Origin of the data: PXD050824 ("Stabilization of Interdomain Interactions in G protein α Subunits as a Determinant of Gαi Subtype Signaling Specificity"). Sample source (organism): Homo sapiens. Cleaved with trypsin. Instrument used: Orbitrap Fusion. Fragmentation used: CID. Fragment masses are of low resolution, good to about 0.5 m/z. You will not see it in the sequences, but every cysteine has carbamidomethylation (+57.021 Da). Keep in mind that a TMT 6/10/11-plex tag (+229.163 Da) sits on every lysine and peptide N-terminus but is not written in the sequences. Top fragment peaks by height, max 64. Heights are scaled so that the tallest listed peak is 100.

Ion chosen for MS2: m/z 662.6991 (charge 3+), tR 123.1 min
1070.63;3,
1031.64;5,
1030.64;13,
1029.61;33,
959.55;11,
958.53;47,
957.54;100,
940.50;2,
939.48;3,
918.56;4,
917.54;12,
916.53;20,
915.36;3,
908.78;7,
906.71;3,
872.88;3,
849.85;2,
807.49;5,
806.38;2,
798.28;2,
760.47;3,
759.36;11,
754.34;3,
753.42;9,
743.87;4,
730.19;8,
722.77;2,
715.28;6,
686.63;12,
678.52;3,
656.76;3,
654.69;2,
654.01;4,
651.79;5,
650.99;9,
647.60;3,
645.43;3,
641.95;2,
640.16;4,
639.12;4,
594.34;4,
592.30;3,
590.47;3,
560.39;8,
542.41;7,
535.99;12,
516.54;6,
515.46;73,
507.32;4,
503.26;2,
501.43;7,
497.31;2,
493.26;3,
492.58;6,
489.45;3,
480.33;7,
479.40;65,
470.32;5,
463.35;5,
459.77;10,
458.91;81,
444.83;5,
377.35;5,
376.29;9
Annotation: 458.91 [b6 2+] | 479.40 [y8 2+] | 515.46 [b7 2+] | 535.99 [y9 2+] | 542.41 [b3] | 753.42 [b5] | 754.34 [b5 M+1] | 759.36 [y6] | 760.47 [y6 M+1] | 916.53 [b6] | 917.54 [b6 M+1] | 957.54 [y8] | 958.53 [y8 M+1] | 1029.61 [b7] | 1030.64 [b7 M+1] | 1070.63 [y9]
Peptide candidates:
1. IAQPNYIPTQQ[Deamidated]DVLR (prob. 50%)
2. IAQPNYIPTQ[Deamidated]QDVLR (prob. 20%)
Too few site-determining ions to place the modification firmly.